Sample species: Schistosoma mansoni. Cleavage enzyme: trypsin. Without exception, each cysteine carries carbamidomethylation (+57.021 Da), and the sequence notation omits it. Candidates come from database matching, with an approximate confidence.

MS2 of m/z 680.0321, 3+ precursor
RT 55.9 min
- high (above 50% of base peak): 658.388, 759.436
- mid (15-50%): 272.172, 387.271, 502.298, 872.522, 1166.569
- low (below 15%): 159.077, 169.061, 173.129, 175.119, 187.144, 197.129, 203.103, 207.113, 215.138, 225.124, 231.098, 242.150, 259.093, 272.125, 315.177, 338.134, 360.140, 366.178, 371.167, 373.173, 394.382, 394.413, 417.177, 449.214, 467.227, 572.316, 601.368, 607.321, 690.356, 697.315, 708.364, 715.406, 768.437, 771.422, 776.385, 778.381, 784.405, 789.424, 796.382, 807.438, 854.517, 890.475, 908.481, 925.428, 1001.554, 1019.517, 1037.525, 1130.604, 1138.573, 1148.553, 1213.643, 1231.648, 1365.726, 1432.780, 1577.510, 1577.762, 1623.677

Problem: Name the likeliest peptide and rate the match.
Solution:
- LQVEHTVTEEITGVDLVR (prob. 99%)

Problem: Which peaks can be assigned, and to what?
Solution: 159.077 int(TG), 175.119 y1, 187.144 int(IT-CO), 197.129 int(IT-H2O), 203.103 int(TE-CO), 215.138 int(IT), 225.124 b2-NH3, 231.098 int(TE), 242.150 b2, 259.093 int(EE), 272.125 int(GVD), 360.140 int(TEE), 366.178 int(VEH), 373.173 int(TGVD), 387.271 y3, 467.227 int(VEHT), 502.298 y4, 601.368 y5, 607.321 b5, 658.388 y6, 690.356 b6-H2O, 708.364 b6, 759.436 y7, 789.424 b7-H2O, 807.438 b7, 854.517 y8-H2O, 872.522 y8, 890.475 b8-H2O, 908.481 b8, 1001.554 y9, 1019.517 b9-H2O, 1037.525 b9, 1130.604 y10, 1138.573 a10, 1148.553 b10-H2O, 1166.569 b10, 1213.643 y11-H2O, 1231.648 y11